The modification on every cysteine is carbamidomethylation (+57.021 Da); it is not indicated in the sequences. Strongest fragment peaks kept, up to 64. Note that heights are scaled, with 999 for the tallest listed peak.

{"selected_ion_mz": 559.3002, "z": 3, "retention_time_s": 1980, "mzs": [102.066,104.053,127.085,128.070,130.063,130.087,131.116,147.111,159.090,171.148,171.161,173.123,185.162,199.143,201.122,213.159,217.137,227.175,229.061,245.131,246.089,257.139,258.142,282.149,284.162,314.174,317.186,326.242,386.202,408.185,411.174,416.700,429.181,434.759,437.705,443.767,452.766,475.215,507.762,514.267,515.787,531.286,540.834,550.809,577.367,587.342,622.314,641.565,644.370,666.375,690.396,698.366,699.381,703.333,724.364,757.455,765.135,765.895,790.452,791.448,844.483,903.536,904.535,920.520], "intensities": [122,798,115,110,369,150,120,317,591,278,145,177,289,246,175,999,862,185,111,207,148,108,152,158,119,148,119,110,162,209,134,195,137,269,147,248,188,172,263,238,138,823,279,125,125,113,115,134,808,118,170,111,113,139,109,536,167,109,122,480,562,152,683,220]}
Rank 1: MLETK[Carbamyl]WSLLQQQK 90%
Cleavages seen: 8 of 12
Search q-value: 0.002
Protein: Keratin, type II cytoskeletal 8 (KRT8, P05787)
Species: Homo sapiens
Matched peaks: 217.137 a2, 531.286 y4, 644.370 y5, 104.053 immonium M, 159.090 immonium W, 844.483 y7, 757.455 y6, 147.111 y1, 507.762 b8-18^2+, 514.267 y4-17, 408.185 b6-17^2+, 245.131 b2, 416.700 b6^2+, 227.175 LL internal, 201.122 SL internal, 475.215 b4, 386.202 y3-17, 258.142 y2-17, 130.087 y1-17, 314.174 y5-17^2+, 515.787 y8^2+

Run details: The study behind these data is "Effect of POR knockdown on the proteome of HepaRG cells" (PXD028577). Material from Homo sapiens was analysed. The sample: strain: HepaRG; material: differentiated HepaRG cells. Protease: trypsin. The experiment used 6550 iFunnel Q-TOF LC/MS as its mass spectrometer.